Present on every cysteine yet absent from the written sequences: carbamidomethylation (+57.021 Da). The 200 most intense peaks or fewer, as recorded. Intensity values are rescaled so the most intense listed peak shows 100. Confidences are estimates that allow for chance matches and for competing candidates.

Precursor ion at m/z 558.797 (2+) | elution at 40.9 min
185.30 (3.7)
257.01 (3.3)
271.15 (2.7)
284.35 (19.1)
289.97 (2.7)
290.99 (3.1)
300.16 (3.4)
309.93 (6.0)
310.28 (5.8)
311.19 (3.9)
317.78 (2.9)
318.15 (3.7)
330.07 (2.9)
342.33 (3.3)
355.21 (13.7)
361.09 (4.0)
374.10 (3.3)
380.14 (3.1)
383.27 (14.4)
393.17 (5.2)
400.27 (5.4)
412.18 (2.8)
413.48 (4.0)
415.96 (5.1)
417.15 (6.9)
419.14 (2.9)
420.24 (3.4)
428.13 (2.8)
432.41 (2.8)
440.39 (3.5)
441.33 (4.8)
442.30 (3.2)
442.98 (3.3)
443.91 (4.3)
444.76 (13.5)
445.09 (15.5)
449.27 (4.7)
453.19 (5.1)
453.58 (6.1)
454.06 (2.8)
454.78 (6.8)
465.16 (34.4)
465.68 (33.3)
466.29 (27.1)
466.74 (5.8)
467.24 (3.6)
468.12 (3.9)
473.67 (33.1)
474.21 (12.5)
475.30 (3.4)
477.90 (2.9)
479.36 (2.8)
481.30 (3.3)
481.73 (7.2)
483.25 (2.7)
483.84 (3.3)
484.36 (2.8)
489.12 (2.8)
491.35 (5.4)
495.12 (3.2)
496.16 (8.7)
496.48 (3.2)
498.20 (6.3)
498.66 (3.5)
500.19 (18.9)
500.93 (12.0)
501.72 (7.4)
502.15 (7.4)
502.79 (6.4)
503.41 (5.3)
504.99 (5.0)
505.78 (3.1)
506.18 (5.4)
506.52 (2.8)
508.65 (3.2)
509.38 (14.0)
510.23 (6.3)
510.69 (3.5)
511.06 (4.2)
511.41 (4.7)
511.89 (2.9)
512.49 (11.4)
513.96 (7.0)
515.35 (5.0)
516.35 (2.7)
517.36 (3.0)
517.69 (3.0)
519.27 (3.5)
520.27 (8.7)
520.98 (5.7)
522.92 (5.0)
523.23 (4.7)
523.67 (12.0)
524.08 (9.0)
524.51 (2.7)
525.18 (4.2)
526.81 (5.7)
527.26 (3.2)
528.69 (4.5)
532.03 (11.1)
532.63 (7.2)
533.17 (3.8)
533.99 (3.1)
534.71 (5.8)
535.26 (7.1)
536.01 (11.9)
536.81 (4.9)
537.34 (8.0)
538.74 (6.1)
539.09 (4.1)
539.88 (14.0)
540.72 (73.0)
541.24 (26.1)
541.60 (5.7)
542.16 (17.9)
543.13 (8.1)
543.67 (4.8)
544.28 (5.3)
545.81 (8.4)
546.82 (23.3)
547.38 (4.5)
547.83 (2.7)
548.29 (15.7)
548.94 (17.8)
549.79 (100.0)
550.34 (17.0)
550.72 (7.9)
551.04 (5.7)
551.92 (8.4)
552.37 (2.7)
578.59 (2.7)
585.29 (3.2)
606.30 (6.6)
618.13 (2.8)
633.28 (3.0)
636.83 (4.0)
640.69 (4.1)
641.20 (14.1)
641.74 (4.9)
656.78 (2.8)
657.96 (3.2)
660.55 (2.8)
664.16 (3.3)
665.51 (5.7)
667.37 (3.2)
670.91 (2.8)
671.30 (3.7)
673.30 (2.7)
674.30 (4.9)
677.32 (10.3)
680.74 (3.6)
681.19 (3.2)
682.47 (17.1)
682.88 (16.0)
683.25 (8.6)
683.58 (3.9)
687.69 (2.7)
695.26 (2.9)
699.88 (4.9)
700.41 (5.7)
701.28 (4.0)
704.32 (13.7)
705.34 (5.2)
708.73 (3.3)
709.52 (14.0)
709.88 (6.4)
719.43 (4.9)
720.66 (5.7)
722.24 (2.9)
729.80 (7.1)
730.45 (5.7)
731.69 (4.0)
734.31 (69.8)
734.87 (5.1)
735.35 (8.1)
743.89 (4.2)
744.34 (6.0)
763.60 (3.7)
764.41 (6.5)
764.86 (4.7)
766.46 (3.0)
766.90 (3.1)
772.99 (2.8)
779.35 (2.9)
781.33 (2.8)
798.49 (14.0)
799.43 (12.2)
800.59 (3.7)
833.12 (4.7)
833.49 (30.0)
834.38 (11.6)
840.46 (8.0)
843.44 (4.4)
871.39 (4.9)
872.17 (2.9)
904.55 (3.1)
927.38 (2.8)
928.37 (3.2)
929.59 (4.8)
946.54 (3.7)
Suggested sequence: LGIVGENCRV - 0.99
PTMs: only the fixed ones; Formula: C46H81N15O15S; Calculated mass: 1115.5757 Da; Backbone bonds with an ion: 6 of 9; Neutral mass: 1115.579 Da
Peak identities:
284.35	b3
355.21	a4
383.27	b4
440.39	b5
473.67	y8 2+
548.29	y4
549.79	precursor-H2O 2+
677.32	y5
734.31	y6
833.49	y7
834.38	y7 iso1
843.44	b8

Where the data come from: The biological source of the sample is Arabidopsis thaliana. The study searches for proteins interacting with ARGONAUTE 1 (AGO1) in Arabidopsis seedlings grown under copper deficiency or copper sufficiency. Twin-Strep-tagged AGO1 complexes from independent transgenic lines were affinity purified and identified by tandem MS, with a TST-GFP line as a control for nonspecific binding. Experimental condition: strain: Col-0; material: seedlings; time: 12 days growth; extract: Strep-Tactin affinity purification of TST-AGO1 complexes. Proteolysis: trypsin. Fragmentation: CID; instrument: Orbitrap Fusion. Fragments were measured at unit resolution, so match them within 0.5 m/z.